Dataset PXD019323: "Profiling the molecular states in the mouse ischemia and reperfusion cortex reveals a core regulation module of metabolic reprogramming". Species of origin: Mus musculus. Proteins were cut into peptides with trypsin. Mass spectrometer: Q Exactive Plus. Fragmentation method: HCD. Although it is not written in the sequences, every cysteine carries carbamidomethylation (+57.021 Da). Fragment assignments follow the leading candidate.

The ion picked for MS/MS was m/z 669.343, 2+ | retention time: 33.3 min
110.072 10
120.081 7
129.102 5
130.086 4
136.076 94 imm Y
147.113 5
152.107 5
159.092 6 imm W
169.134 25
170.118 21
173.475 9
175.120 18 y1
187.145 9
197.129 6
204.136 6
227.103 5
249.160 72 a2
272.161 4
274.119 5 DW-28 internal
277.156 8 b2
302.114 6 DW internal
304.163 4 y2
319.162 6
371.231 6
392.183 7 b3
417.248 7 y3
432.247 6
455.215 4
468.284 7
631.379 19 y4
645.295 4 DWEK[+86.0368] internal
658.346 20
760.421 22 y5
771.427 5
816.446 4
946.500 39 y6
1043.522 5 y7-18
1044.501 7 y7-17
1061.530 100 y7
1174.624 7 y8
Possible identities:
  YIDWEK[+86.0368]LER, probability 90%
Elemental formula: C62H92N14O19 | Calculated mass: 1336.6663 Da | Explained intensity: 71% | Cleavages seen: 8 of 8 | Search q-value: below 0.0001 | Organism: Mus musculus | Observed mass: 1336.671 Da